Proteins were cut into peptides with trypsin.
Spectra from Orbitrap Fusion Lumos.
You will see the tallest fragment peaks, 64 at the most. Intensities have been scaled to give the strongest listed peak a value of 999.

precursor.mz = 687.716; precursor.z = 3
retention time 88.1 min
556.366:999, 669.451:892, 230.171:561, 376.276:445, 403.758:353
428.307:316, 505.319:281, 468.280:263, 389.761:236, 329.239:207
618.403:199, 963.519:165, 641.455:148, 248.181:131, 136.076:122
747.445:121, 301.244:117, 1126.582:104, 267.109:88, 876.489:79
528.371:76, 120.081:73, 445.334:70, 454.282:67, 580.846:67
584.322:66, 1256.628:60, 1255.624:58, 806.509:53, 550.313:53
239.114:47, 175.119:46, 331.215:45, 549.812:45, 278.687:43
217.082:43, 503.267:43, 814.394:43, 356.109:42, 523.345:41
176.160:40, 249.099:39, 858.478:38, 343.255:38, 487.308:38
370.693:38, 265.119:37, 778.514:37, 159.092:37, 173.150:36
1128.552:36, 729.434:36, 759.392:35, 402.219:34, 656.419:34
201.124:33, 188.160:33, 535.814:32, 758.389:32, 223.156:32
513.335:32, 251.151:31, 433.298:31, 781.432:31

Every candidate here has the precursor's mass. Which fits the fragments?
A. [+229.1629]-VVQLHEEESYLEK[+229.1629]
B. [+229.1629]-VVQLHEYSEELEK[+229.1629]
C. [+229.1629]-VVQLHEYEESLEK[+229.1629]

Option B. Ion types: b and y; matched: 12 for A, 16 for B and 14 for C.

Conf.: 99%
Fragment assignments: b3 (556.366), b4 (669.451), whole tag (230.171), y1 (376.276), b5++ (403.758), b2 (428.307), y2 (505.319), b6++ (468.280), b1 (329.239), y3 (618.403), y6 (963.519), a4 (641.455), immonium Y (136.076), y4 (747.445), a1 (301.244), y7 (1126.582), int(HE) (267.109), y5 (876.489), a3 (528.371), b8-H2O++ (584.322), y8 iso1 (1256.628), y8 (1255.624), b5 (806.509), b7++ iso1 (550.313), int(HE-CO) (239.114), b7++ (549.812), int(SE) (217.082), int(HE-H2O) (249.099), y5-H2O (858.478), y2-H2O (487.308), a5 (778.514), y4-H2O (729.434), int(LH-CO) (223.156), int(LH) (251.151)